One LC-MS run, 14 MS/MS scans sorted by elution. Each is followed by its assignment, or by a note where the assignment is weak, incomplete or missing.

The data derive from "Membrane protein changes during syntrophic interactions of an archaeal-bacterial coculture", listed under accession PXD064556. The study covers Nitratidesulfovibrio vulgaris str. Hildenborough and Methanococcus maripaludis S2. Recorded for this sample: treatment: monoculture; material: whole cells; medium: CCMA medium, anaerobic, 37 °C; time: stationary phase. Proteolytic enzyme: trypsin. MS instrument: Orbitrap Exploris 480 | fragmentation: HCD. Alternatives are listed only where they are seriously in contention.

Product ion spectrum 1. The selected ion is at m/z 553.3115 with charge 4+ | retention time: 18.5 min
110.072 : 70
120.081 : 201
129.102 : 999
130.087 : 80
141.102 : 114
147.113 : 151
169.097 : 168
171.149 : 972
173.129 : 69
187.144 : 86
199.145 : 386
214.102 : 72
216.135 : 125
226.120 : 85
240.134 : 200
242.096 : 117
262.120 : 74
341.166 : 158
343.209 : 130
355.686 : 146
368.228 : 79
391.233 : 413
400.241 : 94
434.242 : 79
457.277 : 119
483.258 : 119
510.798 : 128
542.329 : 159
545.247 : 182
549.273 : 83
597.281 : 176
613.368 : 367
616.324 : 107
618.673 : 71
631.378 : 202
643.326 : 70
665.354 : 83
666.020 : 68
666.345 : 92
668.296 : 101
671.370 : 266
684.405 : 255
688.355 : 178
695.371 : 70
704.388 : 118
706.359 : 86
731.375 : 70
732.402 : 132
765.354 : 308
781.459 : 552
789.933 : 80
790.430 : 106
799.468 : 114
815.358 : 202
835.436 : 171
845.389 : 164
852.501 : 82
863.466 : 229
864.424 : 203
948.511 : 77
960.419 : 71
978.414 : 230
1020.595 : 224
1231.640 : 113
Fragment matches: no assignments
Best match: no peptide assigned

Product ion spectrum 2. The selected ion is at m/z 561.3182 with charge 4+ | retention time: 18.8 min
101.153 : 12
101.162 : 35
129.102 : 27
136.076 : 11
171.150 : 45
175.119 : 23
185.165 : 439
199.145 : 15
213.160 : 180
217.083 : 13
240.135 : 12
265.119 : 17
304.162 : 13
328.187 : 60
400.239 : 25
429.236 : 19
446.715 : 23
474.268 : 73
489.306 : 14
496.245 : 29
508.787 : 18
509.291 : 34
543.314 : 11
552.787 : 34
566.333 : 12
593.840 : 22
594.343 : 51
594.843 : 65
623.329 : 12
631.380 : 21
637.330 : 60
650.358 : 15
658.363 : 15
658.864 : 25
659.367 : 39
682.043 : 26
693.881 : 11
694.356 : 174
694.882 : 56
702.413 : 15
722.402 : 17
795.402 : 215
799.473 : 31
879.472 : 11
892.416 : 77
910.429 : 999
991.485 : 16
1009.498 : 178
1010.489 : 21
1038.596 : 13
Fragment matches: no assignments
Best match: no reliable match

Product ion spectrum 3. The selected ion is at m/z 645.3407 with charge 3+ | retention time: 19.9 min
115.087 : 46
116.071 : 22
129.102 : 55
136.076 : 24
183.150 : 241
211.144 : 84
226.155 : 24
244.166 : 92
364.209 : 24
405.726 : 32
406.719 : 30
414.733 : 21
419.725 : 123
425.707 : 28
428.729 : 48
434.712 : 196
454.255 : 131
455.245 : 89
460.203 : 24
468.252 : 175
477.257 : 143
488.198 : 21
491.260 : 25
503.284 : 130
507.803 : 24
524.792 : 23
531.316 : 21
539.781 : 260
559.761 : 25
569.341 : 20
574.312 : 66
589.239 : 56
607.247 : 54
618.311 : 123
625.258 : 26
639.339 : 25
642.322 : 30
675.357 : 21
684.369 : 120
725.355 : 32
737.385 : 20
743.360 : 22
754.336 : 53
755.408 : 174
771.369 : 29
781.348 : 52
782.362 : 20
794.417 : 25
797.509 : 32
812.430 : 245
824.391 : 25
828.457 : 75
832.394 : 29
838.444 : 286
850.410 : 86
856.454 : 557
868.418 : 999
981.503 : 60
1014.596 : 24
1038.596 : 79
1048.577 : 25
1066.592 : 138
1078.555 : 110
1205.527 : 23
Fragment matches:
244.17,y2 +PK
503.28,y5 +GTT
618.31,y6 +D
771.37,y7 +H[+15.9949]
868.42,y8 +P
434.71,y8^2
981.50,y9 +I
491.26,y9^2
1078.56,y10 +P
539.78,y10^2
569.34,b5
684.37,b6 +D
755.41,b7 +A
856.45,b8 +T
428.73,b8^2
477.26,b9^2 +P
1066.59,b10 +I
129.10,y1-18
226.16,y2-18
754.34,y7-17
850.41,y8-18
425.71,y8-18^2
838.44,b8-18
419.73,b8-18^2
468.25,b9-18^2
1048.58,b10-18
524.79,b10-18^2
828.46,a8
1038.60,a10
639.34,p-18^3
183.15,int(PI-28)
211.14,int(PI)
625.26,int(PH[+15.9949]DGTT)
Best match: IGRIEDATPIPH[+15.9949]DGTTPK
Estimated probability: 75%

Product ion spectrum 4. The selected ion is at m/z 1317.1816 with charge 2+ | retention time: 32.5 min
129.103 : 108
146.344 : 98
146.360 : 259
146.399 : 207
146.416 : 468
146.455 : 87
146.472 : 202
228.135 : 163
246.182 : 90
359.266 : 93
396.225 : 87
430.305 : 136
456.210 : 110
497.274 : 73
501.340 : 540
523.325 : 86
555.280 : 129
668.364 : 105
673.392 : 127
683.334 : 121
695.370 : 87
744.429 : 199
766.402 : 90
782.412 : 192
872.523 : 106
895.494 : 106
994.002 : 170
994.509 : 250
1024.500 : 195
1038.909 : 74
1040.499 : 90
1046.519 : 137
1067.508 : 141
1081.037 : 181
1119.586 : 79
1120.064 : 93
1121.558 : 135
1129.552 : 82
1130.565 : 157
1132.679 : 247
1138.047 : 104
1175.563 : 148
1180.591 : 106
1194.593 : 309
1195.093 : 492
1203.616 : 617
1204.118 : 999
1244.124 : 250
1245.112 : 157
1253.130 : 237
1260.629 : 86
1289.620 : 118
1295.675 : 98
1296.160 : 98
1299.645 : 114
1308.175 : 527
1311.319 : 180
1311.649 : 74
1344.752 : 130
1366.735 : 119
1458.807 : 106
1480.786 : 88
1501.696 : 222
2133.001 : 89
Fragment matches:
246.18,y2 +VK
359.27,y3 +I
430.31,y4 +A
501.34,y5 +A
673.39,y7 +GD
744.43,y8 +A
872.52,y9 +K
1132.68,y11 +FL
1344.75,y13 +PD
1458.81,y14 +N
1119.59,y21^2
1203.62,y23^2 +PA
1260.63,y24^2 +N
228.14,b2 +LN
396.23,b4 +PA
497.27,b5 +T
683.33,b7 +GE
782.41,b8 +V
895.49,b9 +L
1046.52,b10 +E[+21.9819]
1175.56,b11 +E
1289.62,b12 +N
1501.70,b14 +PD
2133.00,b20
1138.05,b22^2 +AA
1194.59,b23^2 +I
1244.12,b24^2 +V
129.10,y1-18
1195.09,y23-17^2
1129.55,b22-17^2
1308.18,p-18^2
456.21,int(PATGE)
555.28,int(PATGEV)
1204.12,y23^2 M+1
Best match: LNPATGEVLEENPDFLKAGDAAIVK, carrying a sodium ion in place of a proton (+21.982 Da) at an undetermined site
Estimated probability: 90%
Taxon: Methanococcus maripaludis

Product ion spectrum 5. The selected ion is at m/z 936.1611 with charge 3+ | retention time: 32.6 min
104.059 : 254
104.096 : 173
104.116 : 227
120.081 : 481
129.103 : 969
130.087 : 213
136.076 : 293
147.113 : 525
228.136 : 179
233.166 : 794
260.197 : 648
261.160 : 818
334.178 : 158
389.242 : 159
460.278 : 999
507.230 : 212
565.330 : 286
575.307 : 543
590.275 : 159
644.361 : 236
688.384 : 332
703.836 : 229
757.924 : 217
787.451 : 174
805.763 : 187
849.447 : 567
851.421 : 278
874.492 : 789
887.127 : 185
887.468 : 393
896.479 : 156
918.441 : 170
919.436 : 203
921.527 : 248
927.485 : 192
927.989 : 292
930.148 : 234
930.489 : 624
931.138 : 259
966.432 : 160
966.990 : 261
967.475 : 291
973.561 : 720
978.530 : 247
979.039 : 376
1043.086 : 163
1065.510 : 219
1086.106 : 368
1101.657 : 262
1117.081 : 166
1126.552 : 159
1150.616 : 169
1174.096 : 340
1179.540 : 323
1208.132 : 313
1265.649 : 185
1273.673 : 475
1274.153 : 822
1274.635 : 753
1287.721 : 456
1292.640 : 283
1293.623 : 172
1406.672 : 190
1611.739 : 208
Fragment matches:
147.11,y1 +K
260.20,y2 +I
389.24,y3 +E
460.28,y4 +A
575.31,y5 +N[+0.9840]
688.38,y6 +L
787.45,y7 +V
874.49,y8 +S
973.56,y9 +V
1101.66,y10 +K
1287.72,y12 +GE
644.36,y12^2
757.92,y14^2 +NI
978.53,y18^2
1086.11,y20^2 +SK
1150.62,y21^2 +E
1208.13,y22^2 +D
805.76,y22^3
1273.67,y23^2 +M
849.45,y23^3
261.16,b2 +FL
507.23,b4 +MD
966.43,b8
1065.51,b9 +V
1179.54,b10 +N
590.28,b10^2
1292.64,b11 +I
1406.67,b12 +N
703.84,b12^2
966.99,b17^2
1174.10,b21^2
1274.15,b23^2 +AE
129.10,y1-18
130.09,y1-17
233.17,a2
930.15,p-18^3
930.49,p-17^3
228.14,int(NI)
120.08,F immonium
979.04,y18^2 M+1
Best match: FLMDESKDVNINIGEKVSVLN[+0.9840]AEIK
Estimated probability: 99%
Modified residues: deamidation on N21
Explained intensity: 74%
Bonds covered: 21 of 24
Taxon: Methanococcus maripaludis
Residues the ladder does not order: F1-L2, S6-K7, G14-E15

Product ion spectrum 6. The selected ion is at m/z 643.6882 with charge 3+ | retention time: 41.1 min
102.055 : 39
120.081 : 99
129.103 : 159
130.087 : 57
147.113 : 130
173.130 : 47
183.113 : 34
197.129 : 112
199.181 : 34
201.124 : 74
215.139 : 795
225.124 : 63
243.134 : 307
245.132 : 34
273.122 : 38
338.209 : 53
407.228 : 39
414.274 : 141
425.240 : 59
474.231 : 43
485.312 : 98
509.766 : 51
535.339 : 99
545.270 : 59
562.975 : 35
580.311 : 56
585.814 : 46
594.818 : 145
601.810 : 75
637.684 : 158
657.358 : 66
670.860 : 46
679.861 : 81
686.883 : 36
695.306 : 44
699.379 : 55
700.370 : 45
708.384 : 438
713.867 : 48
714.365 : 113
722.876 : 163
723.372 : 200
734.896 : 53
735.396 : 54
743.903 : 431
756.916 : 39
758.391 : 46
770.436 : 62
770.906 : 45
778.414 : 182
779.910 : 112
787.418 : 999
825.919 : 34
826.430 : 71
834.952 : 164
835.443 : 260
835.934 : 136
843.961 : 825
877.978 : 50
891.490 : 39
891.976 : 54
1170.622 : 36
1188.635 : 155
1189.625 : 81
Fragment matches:
147.11,y1 +K
414.27,y4 +PGI
485.31,y5 +A
695.31,y7 +GD[+37.9469]
1188.64,y12
594.82,y12^2
708.38,y15^2 +GGI
743.90,y16^2 +A
787.42,y17^2 +S
843.96,y18^2 +L
562.98,y18^3
243.13,b2 +EI
129.10,y1-18
130.09,y1-17
1170.62,y12-18
585.81,y12-18^2
699.38,y15-18^2
734.90,y16-18^2
735.40,y16-17^2
778.41,y17-18^2
834.95,y18-18^2
835.44,y18-17^2
225.12,b2-18
338.21,b3-18
425.24,b4-18
891.49,b10-18
102.06,a1
215.14,a2
637.68,p-18^3
173.13,int(LS-28)
183.11,int(LS-18)
201.12,int(LS)
273.12,int(SAGG)
Best match: EILSAGGIPAVIIGDAPGIK with a calcium ion in place of two protons (+37.947 Da); the site is not settled
Estimated probability: 90%
Taxon: Methanococcus maripaludis

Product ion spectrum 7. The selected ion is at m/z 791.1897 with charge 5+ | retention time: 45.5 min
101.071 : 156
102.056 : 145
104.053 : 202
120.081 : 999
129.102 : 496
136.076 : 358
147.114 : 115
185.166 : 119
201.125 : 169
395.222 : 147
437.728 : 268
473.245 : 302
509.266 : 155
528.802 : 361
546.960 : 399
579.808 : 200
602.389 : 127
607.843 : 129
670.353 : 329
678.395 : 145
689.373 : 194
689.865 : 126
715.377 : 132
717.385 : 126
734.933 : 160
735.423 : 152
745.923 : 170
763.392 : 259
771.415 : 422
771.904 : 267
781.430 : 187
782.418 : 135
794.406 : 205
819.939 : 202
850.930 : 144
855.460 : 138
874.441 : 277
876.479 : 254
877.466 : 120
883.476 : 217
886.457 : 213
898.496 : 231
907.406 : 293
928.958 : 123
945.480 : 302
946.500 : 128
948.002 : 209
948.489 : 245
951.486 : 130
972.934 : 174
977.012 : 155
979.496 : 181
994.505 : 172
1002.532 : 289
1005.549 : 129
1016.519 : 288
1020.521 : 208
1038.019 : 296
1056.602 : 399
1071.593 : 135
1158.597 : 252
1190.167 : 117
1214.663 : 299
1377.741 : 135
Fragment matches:
147.11,y1 +K
602.39,y5
1056.60,y9
528.80,y9^2
1214.66,y11 +GT
607.84,y11^2
1377.74,y12 +Y
689.37,y12^2
745.92,y13^2 +L
781.43,y14^2 +A
883.48,y16^2 +GF
948.00,y17^2 +E
670.35,b7
874.44,b9 +FG
437.73,b9^2
945.48,b10 +A
473.25,b10^2
1016.52,b11 +A
907.41,b18^2
972.93,b19^2 +M
129.10,y1-18
101.07,a2
102.06,E immonium
104.05,M immonium
120.08,F immonium
136.08,Y immonium
Best match: AGLKEGNFGAAFGNVDENMLEGFALYGTPEEVVEKVK + a sodium ion in place of a proton (+21.982 Da) (site open)
Estimated probability: 40%

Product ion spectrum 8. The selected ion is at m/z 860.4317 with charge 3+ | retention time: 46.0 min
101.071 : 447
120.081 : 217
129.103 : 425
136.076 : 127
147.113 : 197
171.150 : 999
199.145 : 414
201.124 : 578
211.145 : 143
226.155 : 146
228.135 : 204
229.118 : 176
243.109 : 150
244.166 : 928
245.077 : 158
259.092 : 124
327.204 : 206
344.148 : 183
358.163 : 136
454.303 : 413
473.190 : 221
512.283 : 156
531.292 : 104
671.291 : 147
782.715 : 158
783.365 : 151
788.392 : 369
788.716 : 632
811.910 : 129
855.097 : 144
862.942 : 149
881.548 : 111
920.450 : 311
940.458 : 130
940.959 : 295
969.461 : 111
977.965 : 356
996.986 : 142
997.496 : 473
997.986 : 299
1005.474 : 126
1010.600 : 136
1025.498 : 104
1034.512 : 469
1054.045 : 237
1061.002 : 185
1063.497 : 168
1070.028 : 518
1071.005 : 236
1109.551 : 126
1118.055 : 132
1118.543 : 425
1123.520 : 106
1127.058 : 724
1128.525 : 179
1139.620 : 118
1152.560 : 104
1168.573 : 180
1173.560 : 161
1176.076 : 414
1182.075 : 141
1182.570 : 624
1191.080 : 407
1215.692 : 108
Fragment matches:
147.11,y1 +K
244.17,y2 +P
454.30,y4 +PL
881.55,y8
1010.60,y9 +E
920.45,y16^2
977.97,y17^2 +D
1034.51,y18^2 +I
1070.03,y19^2 +A
1127.06,y20^2 +N
1191.08,y21^2 +Q
199.15,b2 +VV
327.20,b3 +Q
512.28,b5 +NA
1063.50,b19^2
1168.57,b21^2 +PL
129.10,y1-18
226.16,y2-18
969.46,y17-17^2
1025.50,y18-18^2
1118.06,y20-18^2
1118.54,y20-17^2
1182.08,y21-18^2
1182.57,y21-17^2
171.15,a2
201.12,int(ID-28)
211.15,int(IP)
228.14,int(VQ)
229.12,int(ID)
243.11,int(QN)
259.09,int(EE)
358.16,int(VEE)
101.07,Q immonium
120.08,F immonium
Best match: VVQNAIDDMVFAVEEGKEIPLPK, carrying a calcium ion in place of two protons (+37.947 Da) at an undetermined site
Estimated probability: 90%
Taxon: Methanococcus maripaludis

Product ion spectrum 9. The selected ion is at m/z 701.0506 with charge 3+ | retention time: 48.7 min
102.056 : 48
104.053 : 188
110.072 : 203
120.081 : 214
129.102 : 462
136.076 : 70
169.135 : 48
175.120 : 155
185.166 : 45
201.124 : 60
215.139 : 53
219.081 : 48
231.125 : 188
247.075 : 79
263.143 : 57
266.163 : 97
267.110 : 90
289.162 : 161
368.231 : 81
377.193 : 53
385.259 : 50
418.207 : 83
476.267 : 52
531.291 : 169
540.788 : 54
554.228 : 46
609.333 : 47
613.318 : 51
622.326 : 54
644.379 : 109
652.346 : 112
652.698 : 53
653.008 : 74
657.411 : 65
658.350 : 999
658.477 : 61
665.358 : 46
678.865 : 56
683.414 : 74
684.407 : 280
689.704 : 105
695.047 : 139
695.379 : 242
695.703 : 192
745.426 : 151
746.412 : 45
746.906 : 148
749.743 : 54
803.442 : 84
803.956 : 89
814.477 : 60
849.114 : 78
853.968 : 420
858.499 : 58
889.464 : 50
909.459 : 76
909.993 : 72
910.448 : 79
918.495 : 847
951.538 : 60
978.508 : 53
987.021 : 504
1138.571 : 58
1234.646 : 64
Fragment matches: no assignments
Best match: unassigned

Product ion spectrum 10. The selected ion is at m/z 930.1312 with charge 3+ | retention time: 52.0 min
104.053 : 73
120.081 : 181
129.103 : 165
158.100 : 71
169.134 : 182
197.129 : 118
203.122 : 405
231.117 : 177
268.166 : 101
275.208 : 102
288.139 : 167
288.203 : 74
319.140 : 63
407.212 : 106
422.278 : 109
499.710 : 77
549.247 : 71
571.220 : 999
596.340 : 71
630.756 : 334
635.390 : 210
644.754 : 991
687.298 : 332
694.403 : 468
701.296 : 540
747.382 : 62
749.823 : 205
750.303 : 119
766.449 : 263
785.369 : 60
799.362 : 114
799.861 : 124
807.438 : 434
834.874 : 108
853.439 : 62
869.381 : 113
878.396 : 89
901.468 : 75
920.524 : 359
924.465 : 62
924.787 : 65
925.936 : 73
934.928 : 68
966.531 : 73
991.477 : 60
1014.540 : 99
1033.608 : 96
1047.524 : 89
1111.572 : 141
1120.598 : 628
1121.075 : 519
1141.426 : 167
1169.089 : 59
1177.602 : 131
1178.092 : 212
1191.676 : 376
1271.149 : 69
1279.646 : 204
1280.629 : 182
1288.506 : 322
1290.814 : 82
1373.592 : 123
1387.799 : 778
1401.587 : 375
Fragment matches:
275.21,y2 +KK
422.28,y3 +F
635.39,y5 +NV
807.44,y7 +GD
920.52,y8 +L
1033.61,y9 +L
1191.68,y11 +AS
596.34,y11^2
1387.80,y13 +PV
694.40,y13^2
1014.54,y18^2
1177.60,y21^2 +NPD
1279.65,y23^2 +GF
231.12,b2 +MV
288.14,b3 +G
549.25,b5 +FN
1141.43,b10
1288.51,b11 +F
1401.59,b12 +I
129.10,y1-18
1111.57,y20-18^2
1169.09,y21-17^2
203.12,a2
1373.59,a12
924.47,p-17^3
169.13,int(PV-28)
197.13,int(PV)
268.17,int(PVA)
319.14,int(GFN)
104.05,M immonium
120.08,F immonium
Best match: MVGFNPDNIDFIPVASLLGDNVFKK with a calcium ion in place of two protons (+37.947 Da) (unlocalised)
Estimated probability: 90%
Taxon: Methanococcus maripaludis

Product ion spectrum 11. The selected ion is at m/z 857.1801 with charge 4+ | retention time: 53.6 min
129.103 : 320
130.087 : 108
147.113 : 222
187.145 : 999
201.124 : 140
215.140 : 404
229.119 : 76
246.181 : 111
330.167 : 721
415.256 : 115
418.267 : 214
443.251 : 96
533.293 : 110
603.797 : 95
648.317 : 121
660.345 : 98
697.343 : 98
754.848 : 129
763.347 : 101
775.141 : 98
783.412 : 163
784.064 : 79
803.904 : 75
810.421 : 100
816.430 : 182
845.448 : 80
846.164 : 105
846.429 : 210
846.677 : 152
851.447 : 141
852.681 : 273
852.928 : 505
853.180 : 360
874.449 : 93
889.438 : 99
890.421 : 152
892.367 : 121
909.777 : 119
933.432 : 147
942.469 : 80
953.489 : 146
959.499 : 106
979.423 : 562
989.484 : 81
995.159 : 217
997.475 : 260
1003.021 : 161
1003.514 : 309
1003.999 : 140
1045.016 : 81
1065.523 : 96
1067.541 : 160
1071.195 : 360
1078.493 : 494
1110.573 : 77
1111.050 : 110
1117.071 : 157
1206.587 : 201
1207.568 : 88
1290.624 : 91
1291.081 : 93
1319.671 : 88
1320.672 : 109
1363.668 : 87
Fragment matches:
147.11,y1 +K
246.18,y2 +V
418.27,y4 +TA
533.29,y5 +D
648.32,y6 +D
763.35,y7 +D
979.42,y9 +SE
1078.49,y10 +V
1206.59,y11 +K
603.80,y11^2
1319.67,y12 +L
660.35,y12^2
845.45,y15^2 +EKI
959.50,y17^2 +EV
1363.67,y25^2
942.47,y26^3 +V
995.16,y28^3 +SA
1071.20,y30^3 +DI
215.14,b2 +TL
330.17,b3 +D
443.25,b4 +I
997.48,b19^2
783.41,b22^3 +ILK
816.43,b23^3 +V
129.10,y1-18
130.09,y1-17
201.12,y4-17^2
1045.02,b20-18^2
187.15,a2
415.26,a4
852.68,p-18^4
852.93,p-17^4
229.12,int(LD)
853.18,p-17^4 M+1
1320.67,y12 M+1
Best match: TLDISAVSNAQAIADEVEKILKVSEDDDTAVK with a calcium ion in place of two protons (+37.947 Da) (unlocalised)
Estimated probability: 90%
Taxon: Methanococcus maripaludis

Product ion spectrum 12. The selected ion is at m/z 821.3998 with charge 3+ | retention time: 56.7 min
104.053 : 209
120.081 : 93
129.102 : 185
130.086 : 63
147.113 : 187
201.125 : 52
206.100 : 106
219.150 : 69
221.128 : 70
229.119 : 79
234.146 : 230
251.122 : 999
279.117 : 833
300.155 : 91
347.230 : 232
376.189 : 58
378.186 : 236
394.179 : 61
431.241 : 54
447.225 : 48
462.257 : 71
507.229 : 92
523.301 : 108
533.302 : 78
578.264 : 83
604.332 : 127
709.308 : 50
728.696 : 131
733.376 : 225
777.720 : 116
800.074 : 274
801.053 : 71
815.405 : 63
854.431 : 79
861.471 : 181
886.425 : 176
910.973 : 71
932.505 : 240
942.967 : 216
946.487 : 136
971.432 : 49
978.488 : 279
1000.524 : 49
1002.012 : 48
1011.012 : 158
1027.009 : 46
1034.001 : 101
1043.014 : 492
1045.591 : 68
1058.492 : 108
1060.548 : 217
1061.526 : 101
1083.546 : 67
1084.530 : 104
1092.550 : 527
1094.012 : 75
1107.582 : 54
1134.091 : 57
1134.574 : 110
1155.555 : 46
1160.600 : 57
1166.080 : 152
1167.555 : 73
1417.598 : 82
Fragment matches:
147.11,y1 +K
234.15,y2 +S
347.23,y3 +L
462.26,y4 +D
533.30,y5 +A
604.33,y6 +A
733.38,y7 +E
861.47,y8 +K
431.24,y8^2
932.51,y9 +A
1045.59,y10 +I
523.30,y10^2
886.43,y16^2
942.97,y17^2 +L
978.49,y18^2 +A
1043.01,y19^2 +E
1092.55,y20^2 +V
728.70,y20^3
1166.08,y21^2 +F
777.72,y21^3
279.12,b2 +MF
378.19,b3 +V
507.23,b4 +E
578.26,b5 +A
1155.56,b10
1417.60,b12 +M[+15.9949]D
1058.49,b19^2
129.10,y1-18
130.09,y1-17
854.43,y16-64^2
910.97,y17-64^2
946.49,y18-64^2
1011.01,y19-64^2
1034.00,y19-18^2
1060.55,y20-64^2
1083.55,y20-18^2
251.12,a2
800.07,p-64^3
815.41,p-18^3
201.13,int(LS)
229.12,int(VE)
300.16,int(VEA)
376.19,int(FVE)
447.23,int(FVEA)
104.05,M immonium
120.08,F immonium
Best match: MFVEALEEIAM[+15.9949]DIAKEAADLSK, carrying a sodium ion in place of a proton (+21.982 Da) at an undetermined site
Estimated probability: 90%
Taxon: Methanococcus maripaludis

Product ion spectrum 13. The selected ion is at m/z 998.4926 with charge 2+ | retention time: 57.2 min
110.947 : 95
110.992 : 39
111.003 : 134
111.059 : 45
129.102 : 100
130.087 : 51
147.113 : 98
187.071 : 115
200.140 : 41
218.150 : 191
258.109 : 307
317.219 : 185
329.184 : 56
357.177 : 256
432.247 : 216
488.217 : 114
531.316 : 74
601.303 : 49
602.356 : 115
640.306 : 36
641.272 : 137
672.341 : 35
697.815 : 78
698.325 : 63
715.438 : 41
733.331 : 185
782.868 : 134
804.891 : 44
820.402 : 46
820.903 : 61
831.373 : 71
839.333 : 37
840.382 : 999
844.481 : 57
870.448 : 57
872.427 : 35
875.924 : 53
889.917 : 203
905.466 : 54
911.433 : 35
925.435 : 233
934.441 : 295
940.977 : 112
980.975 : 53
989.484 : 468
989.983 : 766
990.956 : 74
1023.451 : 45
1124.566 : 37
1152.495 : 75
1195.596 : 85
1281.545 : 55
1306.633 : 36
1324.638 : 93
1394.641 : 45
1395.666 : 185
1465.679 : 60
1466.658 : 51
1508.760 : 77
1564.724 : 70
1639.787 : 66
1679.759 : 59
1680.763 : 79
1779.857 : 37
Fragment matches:
147.11,y1 +K
218.15,y2 +A
317.22,y3 +V
432.25,y4 +D
531.32,y5 +V
602.36,y6 +A
715.44,y7 +I
844.48,y8 +E
1124.57,y10 +LE[+37.9559]
1195.60,y11 +A
1324.64,y12 +E
1395.67,y13 +A
1508.76,y14 +L
1639.79,y15 +M
820.40,y15^2
905.47,y17^2 +AV
940.98,y18^2 +A
187.07,b2 +DA
258.11,b3 +A
357.18,b4 +V
488.22,b5 +M
601.30,b6 +L
672.34,b7 +A
872.43,b9 +EA
1152.50,b11 +LE[+37.9559]
1281.55,b12 +E
1394.64,b13 +I
1465.68,b14 +A
1564.72,b15 +V
1679.76,b16 +D
129.10,y1-18
130.09,y1-17
200.14,y2-18
1306.63,y12-18
329.18,a4
989.48,p-18^2
989.98,p-17^2
820.90,y15^2 M+1
1680.76,b16 M+1
Best match: DAAVMLAEALEEIAVDVAK and a potassium ion in place of a proton (+37.956 Da), position not fixed by the fragments
Estimated probability: 90%
Taxon: Methanococcus maripaludis

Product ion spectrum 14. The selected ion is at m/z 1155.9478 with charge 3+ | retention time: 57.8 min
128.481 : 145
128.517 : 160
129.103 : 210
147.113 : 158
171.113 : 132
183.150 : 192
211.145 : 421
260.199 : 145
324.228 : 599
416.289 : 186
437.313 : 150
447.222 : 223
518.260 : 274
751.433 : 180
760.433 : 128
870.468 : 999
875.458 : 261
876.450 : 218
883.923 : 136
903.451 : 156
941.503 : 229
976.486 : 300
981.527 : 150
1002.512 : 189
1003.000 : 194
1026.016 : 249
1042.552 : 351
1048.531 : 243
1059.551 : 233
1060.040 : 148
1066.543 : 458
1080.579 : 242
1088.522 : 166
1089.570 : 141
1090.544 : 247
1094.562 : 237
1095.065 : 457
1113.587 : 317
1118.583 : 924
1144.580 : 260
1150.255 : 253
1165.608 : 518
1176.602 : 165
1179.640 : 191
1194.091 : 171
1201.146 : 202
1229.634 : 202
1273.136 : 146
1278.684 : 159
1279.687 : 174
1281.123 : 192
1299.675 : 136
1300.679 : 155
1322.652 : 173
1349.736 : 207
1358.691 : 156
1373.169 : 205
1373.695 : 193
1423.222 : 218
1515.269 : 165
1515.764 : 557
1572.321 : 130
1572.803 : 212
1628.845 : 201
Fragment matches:
147.11,y1 +K
260.20,y2 +I
416.29,y4 +GV
1066.54,y10
1165.61,y11 +V
1278.68,y12 +I
1349.74,y13 +A
1515.27,y28^2
211.15,b2 +IP
324.23,b3 +L
437.31,b4 +L
751.43,b7 +GQE
981.53,b9 +MV
1002.51,b18^2
1094.56,b20^2 +LA
1279.69,b24^2
129.10,y1-18
1048.53,y10-18
183.15,a2
1150.26,p-17^3
1095.07,b20^2 M+1
1515.76,y28^2 M+1
Best match: IPLLGQEMVVVKLDTDDDLAIVGTEAYEGVIK and a sodium ion in place of a proton (+21.982 Da), position not fixed by the fragments
Estimated probability: 40%